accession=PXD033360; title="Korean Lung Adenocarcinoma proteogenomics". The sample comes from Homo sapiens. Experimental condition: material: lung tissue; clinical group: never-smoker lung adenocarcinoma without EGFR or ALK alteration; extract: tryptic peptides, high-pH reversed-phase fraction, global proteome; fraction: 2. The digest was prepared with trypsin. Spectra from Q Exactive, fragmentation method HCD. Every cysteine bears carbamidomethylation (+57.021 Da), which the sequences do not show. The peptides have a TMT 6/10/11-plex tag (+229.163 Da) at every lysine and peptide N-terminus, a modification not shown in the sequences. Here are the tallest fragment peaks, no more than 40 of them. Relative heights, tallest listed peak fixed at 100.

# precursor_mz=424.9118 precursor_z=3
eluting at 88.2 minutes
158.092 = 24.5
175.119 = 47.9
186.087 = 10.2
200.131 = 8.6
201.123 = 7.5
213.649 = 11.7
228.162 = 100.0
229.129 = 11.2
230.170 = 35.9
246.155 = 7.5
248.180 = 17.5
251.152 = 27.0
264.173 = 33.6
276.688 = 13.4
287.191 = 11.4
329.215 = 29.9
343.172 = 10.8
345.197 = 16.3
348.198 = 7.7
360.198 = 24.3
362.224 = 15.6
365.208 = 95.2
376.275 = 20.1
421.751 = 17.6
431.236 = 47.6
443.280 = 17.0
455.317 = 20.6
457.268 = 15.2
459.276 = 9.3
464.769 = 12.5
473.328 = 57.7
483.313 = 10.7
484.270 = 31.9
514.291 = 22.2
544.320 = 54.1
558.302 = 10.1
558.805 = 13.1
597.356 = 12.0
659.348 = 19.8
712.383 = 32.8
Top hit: DRIDIANAR
Confidence in the match: 99%
Close rivals: none
Molecular formula: C50[13C]4H94N17[15N]O17
Calculated mass: 1271.7149 Da
Backbone bonds with an ion: 8 of 8
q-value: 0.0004
Measured neutral mass: 1271.714 Da
Labelled peaks: y(1) +R (175.119), y(2) +A (246.155), y(3) +N (360.198), y(4) +A (431.236), y(5) +I (544.320), y(6) +D (659.348), y(8)²⁺ +RI (464.769), b(1) +D (345.197), b(2)²⁺ +R (251.152), b(4)²⁺ +ID (365.208), b(5)²⁺ +I (421.751), b(6)²⁺ +A (457.268), b(7)²⁺ +N (514.291), y(1)-NH3 (158.092), y(2)-NH3 (229.129), y(3)-NH3 (343.172), b(2)-NH3 (484.270), b(3)-NH3 (597.356), b(4)-NH3 (712.383), internal AN (186.087), whole tag (230.170)